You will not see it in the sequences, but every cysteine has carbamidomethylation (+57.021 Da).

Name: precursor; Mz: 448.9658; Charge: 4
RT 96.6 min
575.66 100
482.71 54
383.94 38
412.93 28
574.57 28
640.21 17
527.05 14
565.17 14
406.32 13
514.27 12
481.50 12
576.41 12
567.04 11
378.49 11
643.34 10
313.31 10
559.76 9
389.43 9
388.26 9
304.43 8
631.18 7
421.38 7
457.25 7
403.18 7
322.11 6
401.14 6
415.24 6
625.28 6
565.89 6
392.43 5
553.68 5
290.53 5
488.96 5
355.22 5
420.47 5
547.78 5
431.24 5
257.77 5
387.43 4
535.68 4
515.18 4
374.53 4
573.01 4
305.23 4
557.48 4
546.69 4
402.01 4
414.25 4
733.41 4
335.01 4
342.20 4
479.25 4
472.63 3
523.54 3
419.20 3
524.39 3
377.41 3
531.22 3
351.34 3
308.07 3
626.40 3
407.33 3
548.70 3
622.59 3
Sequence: KVNDGEWYHVDFQR
P(correct): 99%
Alternative assignments: none close
Modifications: none | Molecular formula: C81H113N23O24 | Precursor mass error: +0.7 ppm | Bonds covered: 5 of 13 | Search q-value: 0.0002 | Neutral mass: 1791.834 Da | Order not shown by the fragments: K1-N3, Y8-R14
Peak assignments:
482.71	y7^2+
575.66	y8^2+
640.21	y9^2+
342.20	b3
457.25	b4
514.27	b5
643.34	b6
406.32	b7-18^2+
565.17	y4 or b9^2+
515.18	b5 isotope

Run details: Species in the dataset: Mus musculus and Rattus norvegicus. Sample details: material: brain membrane fraction; treatment: affinity purification with anti-NRX1-3; method: Orbitrap Elite, CID top10. The proteins were cleaved with trypsin. MS2 fragmentation method: CID. Fragment tolerance: 0.5 m/z.